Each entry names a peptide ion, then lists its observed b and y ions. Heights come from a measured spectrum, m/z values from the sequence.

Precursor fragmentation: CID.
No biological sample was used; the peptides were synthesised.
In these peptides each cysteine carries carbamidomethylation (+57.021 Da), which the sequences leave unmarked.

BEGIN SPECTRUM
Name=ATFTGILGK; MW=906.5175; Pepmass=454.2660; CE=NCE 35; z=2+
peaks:
147.113:25 (y1+)
173.092:250 (b2+)
204.134:109 (y2+)
244.166:6 (y5++)
317.218:101 (y3+)
320.160:16 (b3+)
368.224:353 (y7++)
418.747:89 (y8++)
421.208:179 (b4+)
430.302:41 (y4+)
478.230:20 (b5+)
487.324:297 (y5+)
588.372:299 (y6+)
591.314:57 (b6+)
704.398:89 (b7+)
735.440:999 (y7+)
761.419:23 (b8+)
836.488:15 (y8+)
END SPECTRUM

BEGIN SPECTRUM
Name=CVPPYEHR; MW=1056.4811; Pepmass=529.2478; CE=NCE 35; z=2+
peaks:
175.119:9 (y1+)
260.106:140 (b2+)
312.178:16 (y2+)
351.172:6 (y5++)
357.159:9 (b3+)
399.698:999 (y6++)
441.220:7 (y3+)
442.192:5 (b7++)
449.233:8 (y7++)
454.212:2 (b4+)
604.284:3 (y4+)
617.275:3 (b5+)
701.337:26 (y5+)
746.318:10 (b6+)
798.389:601 (y6+)
883.377:7 (b7+)
897.458:1 (y7+)
END SPECTRUM

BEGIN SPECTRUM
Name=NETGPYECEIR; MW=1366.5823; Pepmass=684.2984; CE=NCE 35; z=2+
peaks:
244.093:239 (b2+)
288.203:51 (y2+)
345.140:118 (b3+)
353.663:1 (y5++)
402.162:61 (b4+)
417.246:47 (y3+)
435.195:4 (y6++)
483.721:131 (y7++)
499.215:8 (b5+)
512.232:70 (y8++)
562.756:999 (y9++)
577.276:269 (y4+)
627.277:87 (y10++)
662.278:56 (b6+)
706.319:170 (y5+)
791.321:62 (b7+)
869.382:39 (y6+)
951.351:14 (b8+)
966.435:596 (y7+)
1023.456:998 (y8+)
1080.394:42 (b9+)
1124.504:796 (y9+)
1193.478:67 (b10+)
1253.547:2 (y10+)
END SPECTRUM

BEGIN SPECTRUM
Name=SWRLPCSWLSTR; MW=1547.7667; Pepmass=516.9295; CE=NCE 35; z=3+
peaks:
175.119:213 (y1+)
182.103:17 (y3++)
238.645:53 (y4++)
272.156:103 (b4++)
274.119:182 (b2+)
276.167:122 (y2+)
320.682:92 (b5++)
331.685:166 (y5++)
363.199:869 (y3+)
375.201:114 (y6++)
400.697:308 (b6++)
430.220:470 (b3+)
444.213:504 (b7++)
455.216:174 (y7++)
476.283:999 (y4+)
503.742:518 (y8++)
537.253:854 (b8++)
543.304:158 (b4+)
560.284:118 (y9++)
593.795:709 (b9++)
637.311:183 (b10++)
638.335:730 (y10++)
640.357:109 (b5+)
662.362:436 (y5+)
687.835:134 (b11++)
731.375:164 (y11++)
749.394:383 (y6+)
800.387:123 (b6+)
887.419:268 (b7+)
909.425:30 (y7+)
1006.477:8 (y8+)
1073.499:54 (b8+)
1186.583:2 (b9+)
END SPECTRUM